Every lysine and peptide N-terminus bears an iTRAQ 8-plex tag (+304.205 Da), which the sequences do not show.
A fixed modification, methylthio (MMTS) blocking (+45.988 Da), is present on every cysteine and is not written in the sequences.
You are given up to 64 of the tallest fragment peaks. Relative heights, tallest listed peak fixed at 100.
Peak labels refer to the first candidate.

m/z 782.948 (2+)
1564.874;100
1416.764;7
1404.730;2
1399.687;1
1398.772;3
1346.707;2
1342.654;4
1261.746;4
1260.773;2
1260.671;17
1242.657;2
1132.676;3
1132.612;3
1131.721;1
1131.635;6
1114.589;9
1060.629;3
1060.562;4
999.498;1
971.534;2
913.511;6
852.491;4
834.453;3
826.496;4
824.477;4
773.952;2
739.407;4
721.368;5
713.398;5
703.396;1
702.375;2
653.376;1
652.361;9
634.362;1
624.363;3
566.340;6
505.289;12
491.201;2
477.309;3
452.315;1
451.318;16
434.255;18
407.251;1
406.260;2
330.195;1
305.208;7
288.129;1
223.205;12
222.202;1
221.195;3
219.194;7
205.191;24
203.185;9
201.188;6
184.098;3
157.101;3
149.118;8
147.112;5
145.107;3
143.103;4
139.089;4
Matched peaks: 451.318 y1 | 566.340 y2 | 826.496 y4 | 1131.635 y7 | 434.255 b1 | 505.289 b2 | 652.361 b3 | 739.407 b4 | 852.491 b5 | 1114.589 b7 | 634.362 b3-18 | 721.368 b4-18 | 834.453 b5-18 | 406.260 a1 | 624.363 a3 | 824.477 a5 | 773.952 precursor-18^2+ | 1564.874 precursor
Candidate sequences:
1) EAFSLFDK - confident
PTMs: only the fixed ones | Calculated monoisotopic mass: 1563.8758 Da | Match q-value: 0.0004 | Measured neutral mass: 1563.881 Da

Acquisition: This one is from Homo sapiens. Experimental condition: strain: Calu-3; material: cells. The sample was digested using trypsin. Data acquired on TripleTOF 5600.